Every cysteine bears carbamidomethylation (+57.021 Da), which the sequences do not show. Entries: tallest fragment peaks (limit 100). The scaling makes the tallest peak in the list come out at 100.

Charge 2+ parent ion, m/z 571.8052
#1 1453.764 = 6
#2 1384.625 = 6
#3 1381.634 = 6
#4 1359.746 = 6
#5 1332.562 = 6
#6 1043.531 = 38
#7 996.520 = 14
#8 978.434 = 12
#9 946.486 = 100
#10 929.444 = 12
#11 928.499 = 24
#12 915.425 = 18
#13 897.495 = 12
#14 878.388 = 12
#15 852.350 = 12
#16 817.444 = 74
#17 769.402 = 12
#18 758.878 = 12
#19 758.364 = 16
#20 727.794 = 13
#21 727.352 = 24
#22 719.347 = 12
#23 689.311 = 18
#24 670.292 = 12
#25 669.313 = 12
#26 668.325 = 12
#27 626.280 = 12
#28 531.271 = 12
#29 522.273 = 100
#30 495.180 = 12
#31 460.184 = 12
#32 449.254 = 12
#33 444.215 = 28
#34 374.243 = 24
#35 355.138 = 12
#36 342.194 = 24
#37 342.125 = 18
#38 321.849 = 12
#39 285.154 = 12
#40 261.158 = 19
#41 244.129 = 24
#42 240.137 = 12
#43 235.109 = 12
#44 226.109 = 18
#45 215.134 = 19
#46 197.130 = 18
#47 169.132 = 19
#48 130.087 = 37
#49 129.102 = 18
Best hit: VPEDNTLINK [confident]
Modified residues: none
Molecular formula: C49H83N13O18
Theoretical neutral mass: 1141.5979 Da
Matched intensity: 49%
Measured neutral mass: 1141.596 Da
Order not shown by the fragments: D4-L7, N9-K10
Fragment annotation: 129.10 is y1-H2O; 130.09 is y1-NH3; 169.13 is a2; 197.13 is b2; 244.13 is y2-NH3; 261.16 is y2; 374.24 is y3; 522.27 is y9++; 817.44 is y7; 929.44 is y8-NH3; 946.49 is y8; 1043.53 is y9

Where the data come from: Biological source: Cyprinus carpio. Sample details: material: skin mucus; treatment: Ichthyophthirius multifiliis exposure by cohabitation; time: 1 day post-exposure; group: exposed 1 day. The digestion used trypsin. Measured on TripleTOF 5600.